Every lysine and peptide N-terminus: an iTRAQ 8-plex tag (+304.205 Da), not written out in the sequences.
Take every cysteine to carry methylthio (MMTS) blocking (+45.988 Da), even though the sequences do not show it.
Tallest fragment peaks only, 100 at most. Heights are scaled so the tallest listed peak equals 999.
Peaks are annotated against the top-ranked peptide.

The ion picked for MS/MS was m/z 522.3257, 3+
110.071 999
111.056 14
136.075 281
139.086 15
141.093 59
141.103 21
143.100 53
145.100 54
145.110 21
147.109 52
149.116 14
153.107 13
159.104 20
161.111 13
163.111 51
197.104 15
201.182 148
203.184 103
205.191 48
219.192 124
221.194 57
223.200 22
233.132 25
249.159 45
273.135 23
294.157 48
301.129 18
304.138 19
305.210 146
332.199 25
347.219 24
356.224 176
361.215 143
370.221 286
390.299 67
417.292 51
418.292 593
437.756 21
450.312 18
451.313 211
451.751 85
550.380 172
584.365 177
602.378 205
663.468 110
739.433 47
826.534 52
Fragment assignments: 451.313 y1 +K, 550.380 y2 +V, 663.468 y3 +I, 826.534 y4 +Y, 418.292 b1 +I, 602.378 b3 +PS, 739.433 b4 +H, 370.221 b4++, 451.751 b5++ +Y, 584.365 b3-H2O, 361.215 b4-H2O++, 390.299 a1, 301.129 int. HY, 110.071 Imm-H, 136.075 Imm-Y, 305.210 cleaved tag
Best match: IPSHYIVK (confidence 99%)
Chemical formula: C60[13C]14H121N17[15N]2O17; Mass error: -2.9 ppm; Backbone bonds with an ion: 6 of 7; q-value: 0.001; Source protein: Transthyretin-like protein 46 (ttr-46, A0A0V1FSB9); Residues: 106-113; Species: Trichinella pseudospiralis; Residues whose order the peaks leave open: P2-S3

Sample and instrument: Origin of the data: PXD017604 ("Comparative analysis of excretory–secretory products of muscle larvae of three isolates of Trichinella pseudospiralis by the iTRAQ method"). In terms of species, the sample is from Trichinella pseudospiralis. ES proteins digested enzymatically, labelled with iTRAQ (113/117 USA, 114/118 AUS, 115/119 RUS), pooled and fractionated; LC-MS/MS on Q Exactive. Experimental condition: material: excretory-secretory products of muscle larvae; time: muscle larva stage; isolates mixed: USA, Australia, Russia (2 channels each). Proteins were cut into peptides with trypsin. The measurements were made on Q Exactive.